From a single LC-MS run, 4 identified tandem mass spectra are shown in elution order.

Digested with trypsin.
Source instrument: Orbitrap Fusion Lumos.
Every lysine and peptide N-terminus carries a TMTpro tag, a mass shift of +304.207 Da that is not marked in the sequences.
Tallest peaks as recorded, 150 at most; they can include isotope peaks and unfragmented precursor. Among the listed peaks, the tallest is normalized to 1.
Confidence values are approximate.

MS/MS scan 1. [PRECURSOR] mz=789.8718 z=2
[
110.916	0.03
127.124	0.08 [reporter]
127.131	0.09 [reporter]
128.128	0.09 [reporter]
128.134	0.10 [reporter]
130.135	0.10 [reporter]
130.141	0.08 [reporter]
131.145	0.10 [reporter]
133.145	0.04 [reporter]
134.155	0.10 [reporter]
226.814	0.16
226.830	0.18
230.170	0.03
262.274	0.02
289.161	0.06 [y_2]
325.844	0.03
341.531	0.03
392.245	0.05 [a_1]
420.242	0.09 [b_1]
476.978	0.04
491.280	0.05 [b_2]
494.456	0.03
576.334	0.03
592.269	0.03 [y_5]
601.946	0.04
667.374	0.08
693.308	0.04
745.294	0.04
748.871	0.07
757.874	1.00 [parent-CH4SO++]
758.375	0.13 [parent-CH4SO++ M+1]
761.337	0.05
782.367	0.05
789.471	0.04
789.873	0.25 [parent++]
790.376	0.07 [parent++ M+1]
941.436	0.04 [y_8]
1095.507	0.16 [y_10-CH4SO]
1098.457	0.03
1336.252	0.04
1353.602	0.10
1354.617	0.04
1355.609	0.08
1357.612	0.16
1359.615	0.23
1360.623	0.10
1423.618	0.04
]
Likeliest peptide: DAM[Oxidation]FTTSSENR
Estimated confidence: 0.90
Mass error: -1.6 ppm | Observed mass: 1577.729 Da

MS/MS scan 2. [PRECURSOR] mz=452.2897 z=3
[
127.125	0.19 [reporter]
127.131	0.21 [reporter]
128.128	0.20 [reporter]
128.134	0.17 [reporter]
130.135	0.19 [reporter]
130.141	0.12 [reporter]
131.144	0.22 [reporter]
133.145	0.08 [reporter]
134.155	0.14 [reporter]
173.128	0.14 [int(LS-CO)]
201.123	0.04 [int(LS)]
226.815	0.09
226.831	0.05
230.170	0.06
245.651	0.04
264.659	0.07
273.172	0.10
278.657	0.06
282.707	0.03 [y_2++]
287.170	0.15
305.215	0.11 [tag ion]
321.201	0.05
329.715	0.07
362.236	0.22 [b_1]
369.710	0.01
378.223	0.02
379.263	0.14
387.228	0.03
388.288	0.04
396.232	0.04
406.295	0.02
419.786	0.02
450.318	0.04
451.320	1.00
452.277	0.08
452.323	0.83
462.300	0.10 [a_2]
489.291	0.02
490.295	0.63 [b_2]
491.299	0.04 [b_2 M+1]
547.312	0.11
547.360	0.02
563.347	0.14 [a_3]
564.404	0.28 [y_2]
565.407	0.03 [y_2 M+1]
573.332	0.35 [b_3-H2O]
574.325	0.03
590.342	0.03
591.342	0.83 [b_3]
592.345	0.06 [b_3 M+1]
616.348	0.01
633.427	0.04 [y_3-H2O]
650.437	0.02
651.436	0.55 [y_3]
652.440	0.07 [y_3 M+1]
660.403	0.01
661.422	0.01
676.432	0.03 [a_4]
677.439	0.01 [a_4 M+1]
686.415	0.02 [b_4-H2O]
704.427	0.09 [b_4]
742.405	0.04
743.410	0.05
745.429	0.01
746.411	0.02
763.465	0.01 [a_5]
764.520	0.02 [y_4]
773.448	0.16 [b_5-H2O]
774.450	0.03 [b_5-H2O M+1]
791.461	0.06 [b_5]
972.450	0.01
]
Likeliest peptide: GQTLSLK
Estimated confidence: 0.99
Mass error: -0.3 ppm | Observed mass: 1353.847 Da

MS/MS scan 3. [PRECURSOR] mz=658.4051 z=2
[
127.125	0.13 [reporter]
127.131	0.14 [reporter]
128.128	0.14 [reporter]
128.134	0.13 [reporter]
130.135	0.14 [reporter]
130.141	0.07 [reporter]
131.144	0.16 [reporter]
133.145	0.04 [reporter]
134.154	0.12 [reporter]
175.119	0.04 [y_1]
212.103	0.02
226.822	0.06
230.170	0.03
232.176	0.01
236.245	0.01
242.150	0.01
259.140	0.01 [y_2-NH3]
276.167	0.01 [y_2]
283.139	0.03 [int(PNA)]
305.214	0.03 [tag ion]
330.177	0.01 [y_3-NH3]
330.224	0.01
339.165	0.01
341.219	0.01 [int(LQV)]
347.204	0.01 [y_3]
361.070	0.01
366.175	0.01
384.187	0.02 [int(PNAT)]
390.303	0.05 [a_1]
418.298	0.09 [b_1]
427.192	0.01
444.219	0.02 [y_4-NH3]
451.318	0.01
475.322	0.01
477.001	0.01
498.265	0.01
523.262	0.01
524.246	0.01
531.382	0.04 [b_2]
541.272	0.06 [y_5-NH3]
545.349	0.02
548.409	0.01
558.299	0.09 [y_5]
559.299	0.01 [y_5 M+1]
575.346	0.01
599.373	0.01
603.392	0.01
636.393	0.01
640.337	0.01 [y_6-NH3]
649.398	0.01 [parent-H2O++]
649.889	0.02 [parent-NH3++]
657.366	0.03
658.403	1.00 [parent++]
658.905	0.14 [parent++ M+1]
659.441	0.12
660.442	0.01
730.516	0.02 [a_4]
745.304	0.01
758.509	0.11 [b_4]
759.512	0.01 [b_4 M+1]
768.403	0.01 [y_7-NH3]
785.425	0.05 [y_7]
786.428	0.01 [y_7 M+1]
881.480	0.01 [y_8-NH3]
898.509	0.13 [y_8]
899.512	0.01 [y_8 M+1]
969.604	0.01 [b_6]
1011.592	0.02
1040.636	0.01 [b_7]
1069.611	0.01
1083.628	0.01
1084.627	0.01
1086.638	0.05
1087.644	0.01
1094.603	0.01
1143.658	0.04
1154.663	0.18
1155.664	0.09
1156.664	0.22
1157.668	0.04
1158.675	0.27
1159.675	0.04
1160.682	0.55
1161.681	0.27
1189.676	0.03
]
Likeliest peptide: ILQVPNATR
Estimated confidence: 0.99
Mass error: +0.9 ppm | Observed mass: 1314.796 Da

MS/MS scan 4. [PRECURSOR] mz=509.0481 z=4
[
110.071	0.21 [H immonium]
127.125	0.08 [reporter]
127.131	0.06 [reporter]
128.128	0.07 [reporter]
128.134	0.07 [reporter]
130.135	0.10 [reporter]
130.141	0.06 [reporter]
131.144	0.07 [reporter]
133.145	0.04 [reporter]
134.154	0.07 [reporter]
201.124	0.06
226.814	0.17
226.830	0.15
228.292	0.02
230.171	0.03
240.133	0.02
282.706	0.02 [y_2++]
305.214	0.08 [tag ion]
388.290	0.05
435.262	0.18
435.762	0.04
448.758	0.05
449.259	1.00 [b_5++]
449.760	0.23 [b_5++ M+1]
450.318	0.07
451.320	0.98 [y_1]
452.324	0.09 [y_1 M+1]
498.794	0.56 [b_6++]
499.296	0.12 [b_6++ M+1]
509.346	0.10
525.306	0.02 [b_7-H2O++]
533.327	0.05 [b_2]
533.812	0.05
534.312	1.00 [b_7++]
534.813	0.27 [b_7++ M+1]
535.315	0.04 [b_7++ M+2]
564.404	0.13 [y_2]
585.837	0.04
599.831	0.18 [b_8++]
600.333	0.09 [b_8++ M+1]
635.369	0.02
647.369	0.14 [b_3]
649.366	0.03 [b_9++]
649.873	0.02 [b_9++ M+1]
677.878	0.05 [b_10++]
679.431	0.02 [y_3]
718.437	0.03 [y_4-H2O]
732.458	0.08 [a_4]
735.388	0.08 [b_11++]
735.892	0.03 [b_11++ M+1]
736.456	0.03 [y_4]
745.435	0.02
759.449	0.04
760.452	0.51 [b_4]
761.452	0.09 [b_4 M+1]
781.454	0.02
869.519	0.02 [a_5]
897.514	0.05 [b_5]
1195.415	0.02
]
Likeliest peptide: LDNLHVAMVGDLK
Estimated confidence: 0.99
Mass error: -0.2 ppm | Observed mass: 2032.163 Da